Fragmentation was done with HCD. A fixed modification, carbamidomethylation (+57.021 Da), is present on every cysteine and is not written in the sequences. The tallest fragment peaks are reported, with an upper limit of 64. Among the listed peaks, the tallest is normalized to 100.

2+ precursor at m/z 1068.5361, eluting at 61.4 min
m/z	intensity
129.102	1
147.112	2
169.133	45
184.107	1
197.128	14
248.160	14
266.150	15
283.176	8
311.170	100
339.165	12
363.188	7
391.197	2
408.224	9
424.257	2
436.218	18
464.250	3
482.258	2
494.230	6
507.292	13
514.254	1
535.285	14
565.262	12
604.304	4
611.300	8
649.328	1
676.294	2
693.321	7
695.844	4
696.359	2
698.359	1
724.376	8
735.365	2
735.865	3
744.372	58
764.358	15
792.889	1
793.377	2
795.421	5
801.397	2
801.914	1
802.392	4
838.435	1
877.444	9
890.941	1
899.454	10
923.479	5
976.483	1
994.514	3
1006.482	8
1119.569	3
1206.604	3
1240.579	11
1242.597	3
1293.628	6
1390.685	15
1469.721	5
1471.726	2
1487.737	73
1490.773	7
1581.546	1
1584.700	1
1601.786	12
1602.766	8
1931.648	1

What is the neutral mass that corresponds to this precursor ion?
Mass (neutral) 2135.058 Da, computed as (m/z − 1.00728) × 2.

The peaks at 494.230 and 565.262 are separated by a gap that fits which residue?
Delta = 71.032; match: alanine (A) (residue mass 71.037).

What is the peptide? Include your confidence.
(-17.03)-QNLPVNPPSSLEIAQAMDTK
Match confidence: 99%
Not ruled out: none

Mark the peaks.
y(1) (147.112), y(2) (248.160), y(3) (363.188), y(4) (494.230), y(5) (565.262), y(6) (693.321), y(7) (764.358), y(8) (877.444), y(9) (1006.482), y(10) (1119.569), y(11) (1206.604), y(12) (1293.628), y(13) (1390.685), y(13)^2 (695.844), y(14) (1487.737), y(14)^2 (744.372), y(15) (1601.786), y(15)^2 (801.397), y(17)^2 (899.454), b(3) (339.165), b(4) (436.218), b(5) (535.285), b(6) (649.328), y(1)-H2O (129.102), y(6)-NH3 (676.294), y(14)-H2O (1469.721), y(14)-H2O^2 (735.365), y(14)-NH3^2 (735.865), y(17)-NH3^2 (890.941), b(12)-NH3 (1242.597), a(3) (311.170), a(4) (408.224), a(5) (507.292), int PV-CO (169.133), int PV (197.128), int NLPV (424.257), int PPSSL (482.258), int PPSSLE (611.300)

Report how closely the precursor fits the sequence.
Referenced to the computed m/z of 1068.5357, the error is +0.4 ppm.

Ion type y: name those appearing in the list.
y1, y2, y3, y4, y5, y6, y7, y8, y9, y10, y11, y12, y13, y14, y15 and y17.